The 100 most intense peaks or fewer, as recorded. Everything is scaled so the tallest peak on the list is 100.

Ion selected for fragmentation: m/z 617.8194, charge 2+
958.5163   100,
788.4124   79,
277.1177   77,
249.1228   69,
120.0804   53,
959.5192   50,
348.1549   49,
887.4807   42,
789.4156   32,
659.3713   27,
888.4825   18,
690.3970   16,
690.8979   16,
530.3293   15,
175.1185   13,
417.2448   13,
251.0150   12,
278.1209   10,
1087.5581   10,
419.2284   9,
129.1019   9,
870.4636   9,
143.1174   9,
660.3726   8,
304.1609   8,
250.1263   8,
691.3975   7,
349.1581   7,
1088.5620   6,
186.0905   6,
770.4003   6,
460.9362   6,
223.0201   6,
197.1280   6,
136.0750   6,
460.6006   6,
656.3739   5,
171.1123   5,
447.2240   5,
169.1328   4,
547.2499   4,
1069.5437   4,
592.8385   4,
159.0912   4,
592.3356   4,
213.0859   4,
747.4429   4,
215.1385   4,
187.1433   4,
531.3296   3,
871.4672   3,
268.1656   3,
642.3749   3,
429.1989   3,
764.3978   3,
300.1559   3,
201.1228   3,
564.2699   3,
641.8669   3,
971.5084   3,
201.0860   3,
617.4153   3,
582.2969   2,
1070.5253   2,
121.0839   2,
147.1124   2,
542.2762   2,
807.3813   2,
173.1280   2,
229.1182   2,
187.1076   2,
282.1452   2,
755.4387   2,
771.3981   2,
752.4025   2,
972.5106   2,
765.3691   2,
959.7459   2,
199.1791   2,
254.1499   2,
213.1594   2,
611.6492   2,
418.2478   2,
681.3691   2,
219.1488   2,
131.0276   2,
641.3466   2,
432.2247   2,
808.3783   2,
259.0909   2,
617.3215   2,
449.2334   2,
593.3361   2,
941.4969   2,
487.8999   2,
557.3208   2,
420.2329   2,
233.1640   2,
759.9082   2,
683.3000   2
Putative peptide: FEAVEEILER [99%]
Elemental formula: C55H87N13O19; Precursor mass error: +0.1 ppm; Share of listed intensity explained: 77%; Backbone bonds with an ion: 9 of 9; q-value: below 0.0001; Order not fixed by the main ion series: none
Peaks accounted for:
mz,ion
120.08,imm. F
121.08,imm. F iso1
143.12,int. AV-28
171.11,int. AV
175.12,y1
201.09,int. EA
201.12,int. VE-28
229.12,int. VE
249.12,a2
250.13,a2 iso1
259.09,int. EE
277.12,b2
278.12,b2 iso1
282.15,int. EAV-18
300.16,int. EAV
304.16,y2
348.15,b3
349.16,b3 iso1
417.24,y3
418.25,y3 iso1
419.23,a4
420.23,a4 iso1
429.20,int. EAVE
447.22,b4
530.33,y4
531.33,y4 iso1
659.37,y5
660.37,y5 iso1
770.40,y6-18
771.40,y6-18 iso1
788.41,y6
789.42,y6 iso1
887.48,y7
888.48,y7 iso1
941.50,y8-17
958.52,y8
959.52,y8 iso1
1069.54,y9-18
1070.53,y9-17
1087.56,y9
1088.56,y9 iso1

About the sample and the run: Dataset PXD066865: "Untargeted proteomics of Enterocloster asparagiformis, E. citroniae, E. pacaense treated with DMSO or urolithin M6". Experimental condition: material: cell lysate; treatment: vehicle (DMSO); time: 4 h. The digesting enzyme was trypsin. Spectrometer: Orbitrap Fusion.